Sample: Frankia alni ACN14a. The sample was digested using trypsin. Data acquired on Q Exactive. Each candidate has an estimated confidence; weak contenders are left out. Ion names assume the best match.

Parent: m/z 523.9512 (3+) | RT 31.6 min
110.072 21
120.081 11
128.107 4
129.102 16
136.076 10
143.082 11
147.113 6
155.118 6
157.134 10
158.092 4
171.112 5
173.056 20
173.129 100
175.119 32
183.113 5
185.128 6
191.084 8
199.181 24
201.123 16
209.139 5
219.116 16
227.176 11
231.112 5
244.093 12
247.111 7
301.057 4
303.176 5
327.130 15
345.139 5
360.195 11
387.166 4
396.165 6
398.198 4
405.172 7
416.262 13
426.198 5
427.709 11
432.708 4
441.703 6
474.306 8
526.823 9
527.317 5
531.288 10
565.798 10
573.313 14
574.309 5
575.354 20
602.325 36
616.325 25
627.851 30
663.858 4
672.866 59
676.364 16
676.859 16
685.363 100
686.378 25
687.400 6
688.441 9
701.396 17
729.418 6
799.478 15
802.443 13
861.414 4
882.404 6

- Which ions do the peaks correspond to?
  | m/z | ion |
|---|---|
| 110.072 | Imm-H |
| 158.092 | y1-NH3 |
| 173.129 | a2 |
| 175.119 | y1 |
| 183.113 | b2-H2O |
| 201.123 | b2 |
| 432.708 | b8-H2O^2+ |
| 441.703 | b8^2+ |
| 474.306 | y4 |
| 526.823 | y9^2+ |
| 575.354 | y5 |
| 627.851 | y11^2+ |
| 676.364 | y12-H2O^2+ |
| 676.859 | y12-NH3^2+ |
| 685.363 | y12^2+ |
| 688.441 | y6 |
| 882.404 | b8 |

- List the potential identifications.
  1. SIDSDRAHLTSVLR (confidence 99%)

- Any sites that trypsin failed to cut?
  Yes: after R6 (1 in all).

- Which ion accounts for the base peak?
  The signal at m/z 685.363 corresponds to y12^2+, namely the last 12 residues (DSDRAHLTSVLR), charge 2+.

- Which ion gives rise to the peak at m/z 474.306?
  Identity of m/z 474.306: y4 - the last 4 residues (SVLR), charge 1+.